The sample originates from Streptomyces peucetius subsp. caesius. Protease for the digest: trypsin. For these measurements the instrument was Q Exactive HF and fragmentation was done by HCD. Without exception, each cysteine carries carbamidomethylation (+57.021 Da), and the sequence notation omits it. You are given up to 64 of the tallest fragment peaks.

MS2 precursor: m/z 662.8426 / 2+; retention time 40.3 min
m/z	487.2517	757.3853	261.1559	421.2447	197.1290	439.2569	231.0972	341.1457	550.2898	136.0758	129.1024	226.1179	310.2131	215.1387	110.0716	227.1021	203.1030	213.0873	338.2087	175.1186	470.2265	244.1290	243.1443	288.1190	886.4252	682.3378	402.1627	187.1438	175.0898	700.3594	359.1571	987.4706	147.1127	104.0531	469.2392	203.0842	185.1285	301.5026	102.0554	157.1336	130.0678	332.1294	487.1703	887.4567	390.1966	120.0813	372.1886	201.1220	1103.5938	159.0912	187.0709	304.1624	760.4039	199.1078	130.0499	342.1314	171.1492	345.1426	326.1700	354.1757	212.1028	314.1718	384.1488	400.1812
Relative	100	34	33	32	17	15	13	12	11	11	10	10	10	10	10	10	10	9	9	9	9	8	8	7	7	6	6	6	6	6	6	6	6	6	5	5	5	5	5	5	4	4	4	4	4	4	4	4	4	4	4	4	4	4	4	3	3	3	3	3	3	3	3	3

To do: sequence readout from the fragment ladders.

The 2+ precursor ion, m/z 662.8426, has neutral mass 1323.671 Da.

y-ion series, C-terminus onward, starting at 19.018 (water plus a proton):
y1 147.1127: +128.0949 = K
y2 261.1559: +114.0432 = N
y3 390.1966: +129.0407 = E
y4 487.2517: +97.0551 = P
y? 700.3594: +213.1077 = possibly G + R, or N + V (order not shown)
y? 757.3853: +57.0259 = G
y? 886.4252: +129.0399 = E
y? 987.4706: +101.0454 = T
Final y -> MH+: 337.21 = a gap, not read here

b ladder, starting at 1.007 for a proton, read from the N-terminus:
b? 338.2087: +337.2014 = a gap, not read here
b? 439.2569: +101.0482 = T
b? 682.3378: +243.0809 = possibly D + Q, or E + N, or G + W (order not shown)

Across the two ladders, b 682.3378 to the complement of y 700.3594: 57.01 = G
Across the two ladders, b 682.3378 to the complement of y 487.2517: 156.10 = possibly R, or G + V (order not shown)

Combined: <gap 337.2014>TEGG<gap 156.10>PENK. These steps give only the mass of each gap.

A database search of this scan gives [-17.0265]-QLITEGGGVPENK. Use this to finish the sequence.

- [-17.0265]-QLI: calculated 337.200, observed 337.2014
- GV: calculated 156.090, observed 156.10
The whole peptide comes to 1323.667 Da, against 1323.671 measured.

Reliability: 0.99
Ion assignments:
m/z 147.1127: y1+
m/z 261.1559: y2+
m/z 390.1966: y3+
m/z 487.2517: y4+
m/z 700.3594: y7+
m/z 757.3853: y8+
m/z 886.4252: y9+
m/z 987.4706: y10+
m/z 338.2087: b3+
m/z 439.2569: b4+
m/z 682.3378: b7+
m/z 129.1024: y1-H2O+
m/z 243.1443: y2-H2O+
m/z 244.1290: y2-NH3+
m/z 372.1886: y3-H2O+
m/z 469.2392: y4-H2O+
m/z 470.2265: y4-NH3+
m/z 421.2447: b4-H2O+
m/z 550.2898: b5-H2O+
m/z 197.1290: a2+
m/z 310.2131: a3+
m/z 187.0709: internal EG
m/z 187.1438: internal IT-CO
m/z 199.1078: internal PE-CO
m/z 203.1030: internal TE-CO
m/z 213.0873: internal TE-H2O
m/z 215.1387: internal IT
m/z 227.1021: internal PE
m/z 231.0972: internal TE
m/z 288.1190: internal TEG
m/z 326.1700: internal VPE
m/z 341.1457: internal PEN
m/z 345.1426: internal TEGG
m/z 102.0554: E immonium